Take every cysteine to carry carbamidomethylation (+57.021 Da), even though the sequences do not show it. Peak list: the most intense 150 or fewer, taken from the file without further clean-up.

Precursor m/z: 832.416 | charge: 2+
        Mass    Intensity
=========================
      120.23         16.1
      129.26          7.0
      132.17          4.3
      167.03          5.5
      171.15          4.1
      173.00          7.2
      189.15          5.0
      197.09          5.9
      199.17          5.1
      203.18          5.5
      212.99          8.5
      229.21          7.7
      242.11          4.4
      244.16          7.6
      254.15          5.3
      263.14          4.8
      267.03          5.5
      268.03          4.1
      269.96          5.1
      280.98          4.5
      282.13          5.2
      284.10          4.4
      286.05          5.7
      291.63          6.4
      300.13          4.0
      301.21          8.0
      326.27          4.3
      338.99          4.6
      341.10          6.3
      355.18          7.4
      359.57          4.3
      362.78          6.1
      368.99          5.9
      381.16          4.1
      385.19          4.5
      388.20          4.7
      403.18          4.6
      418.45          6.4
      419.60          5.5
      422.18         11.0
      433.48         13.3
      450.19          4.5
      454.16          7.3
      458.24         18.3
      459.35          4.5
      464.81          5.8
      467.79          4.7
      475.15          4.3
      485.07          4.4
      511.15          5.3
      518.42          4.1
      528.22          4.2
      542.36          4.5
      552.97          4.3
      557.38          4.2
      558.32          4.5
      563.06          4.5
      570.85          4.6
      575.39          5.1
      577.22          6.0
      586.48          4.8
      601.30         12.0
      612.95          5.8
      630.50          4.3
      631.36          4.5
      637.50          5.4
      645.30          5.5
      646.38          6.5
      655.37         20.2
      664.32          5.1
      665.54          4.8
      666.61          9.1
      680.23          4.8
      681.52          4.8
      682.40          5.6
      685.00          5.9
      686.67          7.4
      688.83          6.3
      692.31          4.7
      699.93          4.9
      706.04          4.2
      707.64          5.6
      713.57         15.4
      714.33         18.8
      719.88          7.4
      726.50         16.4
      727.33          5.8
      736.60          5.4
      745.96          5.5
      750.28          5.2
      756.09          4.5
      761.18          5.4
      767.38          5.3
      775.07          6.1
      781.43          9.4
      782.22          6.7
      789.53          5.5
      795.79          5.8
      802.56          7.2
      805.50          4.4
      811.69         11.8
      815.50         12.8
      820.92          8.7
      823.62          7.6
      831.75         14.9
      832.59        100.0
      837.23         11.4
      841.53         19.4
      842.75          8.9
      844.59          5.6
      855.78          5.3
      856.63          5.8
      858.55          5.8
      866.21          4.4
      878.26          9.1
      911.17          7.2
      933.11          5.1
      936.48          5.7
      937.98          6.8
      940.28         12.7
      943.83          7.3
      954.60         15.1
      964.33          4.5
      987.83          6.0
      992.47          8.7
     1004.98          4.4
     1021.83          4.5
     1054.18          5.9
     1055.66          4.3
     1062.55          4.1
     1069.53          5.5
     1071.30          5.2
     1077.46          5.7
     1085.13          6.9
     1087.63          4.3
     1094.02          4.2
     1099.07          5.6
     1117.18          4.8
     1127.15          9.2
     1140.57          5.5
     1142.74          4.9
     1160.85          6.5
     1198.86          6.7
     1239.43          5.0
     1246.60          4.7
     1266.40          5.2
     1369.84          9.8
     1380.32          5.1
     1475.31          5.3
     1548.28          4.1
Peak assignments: 655.37 is y_6, 841.53 is y_8, 726.50 is y_7, 954.60 is y_9, 1369.84 is y_13, 301.21 is y_3, 823.62 is precursor-H2O 2+, 129.26 is y_1-H2O, 727.33 is y_7 isotope, 682.40 is a_6, 1140.57 is y_10, 692.31 is b_6-H2O, 570.85 is y_10 2+, 558.32 is y_5, 805.50 is b_7-H2O
Plausible peptides: {"FFDGGWIDAPTRPGK": "99%"}
Modifications: none | Matched intensity: 13% | Backbone bonds with an ion: 8 of 14 | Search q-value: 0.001 | Neutral mass: 1662.817 Da | Order not shown by the fragments: D3-G5, T11-R12, P13-K15

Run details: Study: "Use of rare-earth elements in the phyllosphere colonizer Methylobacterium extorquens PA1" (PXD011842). The material is from Methylorubrum extorquens PA1. Recorded for this sample: strain: PA1; material: bacterial cells. Protease used: trypsin. Spectra were acquired by HCD fragmentation; the instrument was Orbitrap Fusion. Expect fragment mass errors of up to 0.5 m/z.